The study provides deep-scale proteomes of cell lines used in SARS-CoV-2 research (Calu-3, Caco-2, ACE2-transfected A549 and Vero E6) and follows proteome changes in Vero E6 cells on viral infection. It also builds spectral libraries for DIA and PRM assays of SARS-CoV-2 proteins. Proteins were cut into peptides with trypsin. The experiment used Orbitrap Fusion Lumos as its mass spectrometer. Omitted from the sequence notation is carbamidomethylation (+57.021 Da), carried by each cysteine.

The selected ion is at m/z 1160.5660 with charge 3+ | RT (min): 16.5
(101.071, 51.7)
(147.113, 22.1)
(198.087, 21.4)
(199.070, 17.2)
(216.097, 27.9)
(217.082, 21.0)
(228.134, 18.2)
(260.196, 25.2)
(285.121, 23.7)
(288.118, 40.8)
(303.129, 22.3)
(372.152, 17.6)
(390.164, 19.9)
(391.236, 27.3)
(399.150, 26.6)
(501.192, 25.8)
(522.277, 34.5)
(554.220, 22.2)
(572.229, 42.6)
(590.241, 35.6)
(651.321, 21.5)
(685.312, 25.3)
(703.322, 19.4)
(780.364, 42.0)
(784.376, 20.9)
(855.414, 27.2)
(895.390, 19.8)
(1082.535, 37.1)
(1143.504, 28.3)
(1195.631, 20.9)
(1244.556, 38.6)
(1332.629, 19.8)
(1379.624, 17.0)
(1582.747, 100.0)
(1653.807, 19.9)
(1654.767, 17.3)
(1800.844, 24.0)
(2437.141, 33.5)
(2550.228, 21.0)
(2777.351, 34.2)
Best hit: SSQSEALLNITNNGIHFAPLQTFTDEEMMIK, 0.95
Elemental formula: C151H239N39O51S2
Calculated monoisotopic mass: 3478.6749 Da
Share of listed intensity explained: 83%
Measured neutral mass: 3478.676 Da
Order not fixed by the main ion series: S1-Q3, E5-A6, T11-H16, P19-Q21, F23-T24
Matched peaks:
Imm-Q	101.071
y1	147.113
internal-SQ-H2O	198.087
internal-SE-H2O	199.070
internal-SQ	216.097
internal-SE	217.082
internal-LN	228.134
y2	260.196
b3-H2O	285.121
internal-SEA	288.118
b3	303.129
b4-H2O	372.152
b4	390.164
y3	391.236
b5-H2O	501.192
y4	522.277
b6-H2O	572.229
b6	590.241
y5	651.321
b7-H2O	685.312
b7	703.322
y6	780.364
y7	895.390
y9	1143.504
y10	1244.556
y23^2+	1332.629
y13	1582.747
y14	1653.807
y15	1800.844
y21	2437.141
y22	2550.228
y24	2777.351